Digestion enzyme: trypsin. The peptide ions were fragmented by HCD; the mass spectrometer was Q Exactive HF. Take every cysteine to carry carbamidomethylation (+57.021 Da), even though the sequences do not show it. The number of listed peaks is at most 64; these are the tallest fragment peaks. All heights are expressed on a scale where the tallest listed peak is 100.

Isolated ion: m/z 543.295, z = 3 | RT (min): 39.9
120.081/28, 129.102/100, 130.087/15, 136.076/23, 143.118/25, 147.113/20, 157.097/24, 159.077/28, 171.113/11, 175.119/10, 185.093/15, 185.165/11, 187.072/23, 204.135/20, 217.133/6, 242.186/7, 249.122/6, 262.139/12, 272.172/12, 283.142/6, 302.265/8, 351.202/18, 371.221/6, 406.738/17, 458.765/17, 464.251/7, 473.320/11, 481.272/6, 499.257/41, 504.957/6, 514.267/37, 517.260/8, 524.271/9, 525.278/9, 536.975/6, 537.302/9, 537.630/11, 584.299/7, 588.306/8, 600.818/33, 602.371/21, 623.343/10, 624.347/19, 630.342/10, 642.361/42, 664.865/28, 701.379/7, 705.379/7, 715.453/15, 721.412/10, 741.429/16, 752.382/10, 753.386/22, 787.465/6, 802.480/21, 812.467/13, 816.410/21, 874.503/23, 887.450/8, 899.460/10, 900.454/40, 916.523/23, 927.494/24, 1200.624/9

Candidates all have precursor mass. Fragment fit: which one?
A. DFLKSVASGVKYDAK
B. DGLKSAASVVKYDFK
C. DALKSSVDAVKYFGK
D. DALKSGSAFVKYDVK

(C)

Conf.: 0.99
Labelled peaks: [(129.10, "y1-H2O"), (642.36, "y5"), (514.27, "y4"), (600.82, "y11^2"), (664.87, "y12^2"), (120.08, "F immonium"), (159.08, "a2"), (143.12, "internal-AV-CO"), (927.49, "y8"), (187.07, "b2"), (136.08, "Y immonium"), (816.41, "b8"), (204.14, "y2"), (147.11, "y1"), (351.20, "y3"), (406.74, "y7^2"), (741.43, "y6"), (130.09, "y1-NH3"), (812.47, "y7"), (171.11, "internal-AV"), (630.34, "b12-H2O^2"), (721.41, "y13^2"), (1200.62, "y11"), (887.45, "b9"), (242.19, "internal-LK"), (701.38, "b7"), (584.30, "b6-H2O"), (464.25, "y8^2"), (371.22, "y6^2"), (481.27, "y13^3"), (249.12, "y4-NH3^2")]